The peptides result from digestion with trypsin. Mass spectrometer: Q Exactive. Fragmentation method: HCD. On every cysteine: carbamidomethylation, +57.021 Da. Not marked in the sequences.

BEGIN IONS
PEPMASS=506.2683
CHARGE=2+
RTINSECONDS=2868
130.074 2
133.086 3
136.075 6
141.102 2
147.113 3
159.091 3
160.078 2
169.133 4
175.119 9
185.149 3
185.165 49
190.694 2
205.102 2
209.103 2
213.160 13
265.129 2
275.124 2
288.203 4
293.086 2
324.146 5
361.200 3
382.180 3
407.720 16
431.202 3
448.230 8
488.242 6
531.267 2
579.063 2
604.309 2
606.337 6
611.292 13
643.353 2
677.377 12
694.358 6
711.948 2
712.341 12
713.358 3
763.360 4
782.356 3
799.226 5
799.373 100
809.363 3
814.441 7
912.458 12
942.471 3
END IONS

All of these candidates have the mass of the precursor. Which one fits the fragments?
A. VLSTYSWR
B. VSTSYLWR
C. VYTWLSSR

It is A, VLSTYSWR. How many b and y ions match? 8 for A, 3 for B and 2 for C.

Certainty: almost certain
Annotation: 799.37 [y6]; 185.17 [a2]; 611.29 [y4]; 213.16 [b2]; 912.46 [y7]; 712.34 [y5]; 175.12 [y1]; 448.23 [y3]; 136.08 [imm. Y]; 361.20 [y2]; 159.09 [imm. W]; 431.20 [y3-NH3]